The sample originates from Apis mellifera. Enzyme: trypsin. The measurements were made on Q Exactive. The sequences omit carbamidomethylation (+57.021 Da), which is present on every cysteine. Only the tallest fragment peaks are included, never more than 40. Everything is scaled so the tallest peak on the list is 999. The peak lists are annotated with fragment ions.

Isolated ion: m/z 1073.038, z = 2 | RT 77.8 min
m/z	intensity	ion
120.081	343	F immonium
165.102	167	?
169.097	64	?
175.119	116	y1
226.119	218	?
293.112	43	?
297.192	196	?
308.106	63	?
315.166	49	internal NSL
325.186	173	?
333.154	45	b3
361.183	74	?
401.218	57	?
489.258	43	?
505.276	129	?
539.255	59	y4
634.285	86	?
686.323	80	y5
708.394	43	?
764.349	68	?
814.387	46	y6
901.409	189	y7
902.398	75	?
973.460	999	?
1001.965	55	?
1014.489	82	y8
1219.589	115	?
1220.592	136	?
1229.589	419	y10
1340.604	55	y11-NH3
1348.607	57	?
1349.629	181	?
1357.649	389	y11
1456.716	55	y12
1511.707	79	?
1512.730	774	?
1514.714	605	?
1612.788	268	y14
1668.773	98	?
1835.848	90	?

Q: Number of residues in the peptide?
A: The peptide has 19 residues.

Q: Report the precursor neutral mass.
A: Subtract 1.00728 from the m/z and multiply the result by 2: 2144.061 Da.

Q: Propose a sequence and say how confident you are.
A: {"FANSLVGVQSQLSQFSNYR": "99%"}

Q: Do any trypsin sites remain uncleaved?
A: It has none.